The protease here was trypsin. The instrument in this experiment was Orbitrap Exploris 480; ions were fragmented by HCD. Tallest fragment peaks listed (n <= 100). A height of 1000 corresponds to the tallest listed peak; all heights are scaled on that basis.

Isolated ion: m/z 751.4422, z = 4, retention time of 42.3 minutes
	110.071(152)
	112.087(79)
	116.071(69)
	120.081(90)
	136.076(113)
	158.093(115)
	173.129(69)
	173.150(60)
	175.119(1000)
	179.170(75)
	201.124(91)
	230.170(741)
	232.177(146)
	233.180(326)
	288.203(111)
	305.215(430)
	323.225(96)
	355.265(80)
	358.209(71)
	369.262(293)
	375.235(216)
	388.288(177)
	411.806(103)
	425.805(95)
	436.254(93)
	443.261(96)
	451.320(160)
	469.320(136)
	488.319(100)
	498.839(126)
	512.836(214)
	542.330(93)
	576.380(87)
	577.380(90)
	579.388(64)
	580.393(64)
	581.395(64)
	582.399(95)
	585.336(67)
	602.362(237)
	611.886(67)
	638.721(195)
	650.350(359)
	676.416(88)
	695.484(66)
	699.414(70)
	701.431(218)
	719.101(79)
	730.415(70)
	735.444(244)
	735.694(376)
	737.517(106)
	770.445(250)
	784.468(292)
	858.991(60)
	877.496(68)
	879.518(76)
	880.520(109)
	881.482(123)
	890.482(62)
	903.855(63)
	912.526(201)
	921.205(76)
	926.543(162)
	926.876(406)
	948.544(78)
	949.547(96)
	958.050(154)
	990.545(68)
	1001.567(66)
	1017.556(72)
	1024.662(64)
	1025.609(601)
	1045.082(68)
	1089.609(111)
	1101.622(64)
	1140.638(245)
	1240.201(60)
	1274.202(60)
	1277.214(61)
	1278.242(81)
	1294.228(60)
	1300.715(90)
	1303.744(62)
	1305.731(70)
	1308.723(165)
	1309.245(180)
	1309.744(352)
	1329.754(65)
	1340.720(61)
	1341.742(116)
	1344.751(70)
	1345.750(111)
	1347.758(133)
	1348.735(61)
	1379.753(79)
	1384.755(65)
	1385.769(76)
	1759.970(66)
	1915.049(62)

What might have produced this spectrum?
(+304.21)-K(+304.21)ISSPTGSK(+304.21)DLQM(+15.99)VNISLR (99%)

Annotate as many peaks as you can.
175.119 -> y1; 288.203 -> y2; 375.235 -> y3; 488.319 -> y4; 602.362 -> y5; 701.431 -> y6; 1089.609 -> y9; 737.517 -> b1; 369.262 -> b1(2+); 425.805 -> b2(2+); 469.320 -> b3(2+); 1024.662 -> b4; 512.836 -> b4(2+); 611.886 -> b6(2+); 638.721 -> b10(3+); 676.416 -> b11(3+); 719.101 -> b12(3+); 158.093 -> y1-NH3; 358.209 -> y3-NH3; 585.336 -> y5-NH3; 784.468 -> y7-CH4SO; 912.526 -> y8-CH4SO; 1025.609 -> y9-CH4SO; 1140.638 -> y10-CH4SO; 735.444 -> prec-CH4SO(4+); 112.087 -> imm. R-NH3; 305.215 -> whole tag; 735.694 -> prec-CH4SO(4+) isotope

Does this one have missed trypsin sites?
Cleavage did not occur after K1 and K9; the total is 2.

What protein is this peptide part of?
Prohibitin-2 (PHB2, Q99623), residues 89 to 107.

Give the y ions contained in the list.
y1, y2, y3, y4, y5, y6 and y9.

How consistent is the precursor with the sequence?
The deviation from the calculated m/z of 751.4427 is -0.6 ppm.